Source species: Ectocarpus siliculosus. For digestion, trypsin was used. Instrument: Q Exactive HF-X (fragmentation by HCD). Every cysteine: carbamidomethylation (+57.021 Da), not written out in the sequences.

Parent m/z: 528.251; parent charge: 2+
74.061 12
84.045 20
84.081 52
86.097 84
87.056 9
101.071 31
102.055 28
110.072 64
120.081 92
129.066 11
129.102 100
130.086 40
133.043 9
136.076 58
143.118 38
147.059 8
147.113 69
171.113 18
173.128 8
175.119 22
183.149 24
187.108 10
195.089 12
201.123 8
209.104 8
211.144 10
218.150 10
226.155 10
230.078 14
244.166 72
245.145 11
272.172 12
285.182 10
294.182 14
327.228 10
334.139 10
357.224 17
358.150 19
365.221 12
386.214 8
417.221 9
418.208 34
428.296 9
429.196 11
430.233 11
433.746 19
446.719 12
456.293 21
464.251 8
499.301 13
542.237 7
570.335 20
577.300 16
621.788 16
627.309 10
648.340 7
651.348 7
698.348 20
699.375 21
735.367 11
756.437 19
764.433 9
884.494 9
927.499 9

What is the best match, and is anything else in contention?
{"YGHAFDAFK": "99%"}

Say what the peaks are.
y1 +K = 147.113; y2 +F = 294.182; y3 +A = 365.221; y5 +FD = 627.309; y6 +A = 698.348; y7++ +H = 418.208; y8++ +G = 446.719; b3 +YGH = 358.150; b4 +A = 429.196; y1-H2O = 129.102; y1-NH3 = 130.086; int. AFD = 334.139; imm(K-NH3) = 84.081; imm(H) = 110.072; imm(F) = 120.081; imm(Y) = 136.076
Further peaks fit a co-eluting peptide: AVQGSILNPR (2+), giving b2 = 171.113; y1 = 175.119; y2 = 272.172; y3 = 386.214; y4 = 499.301; y7 = 756.437; y8 = 884.494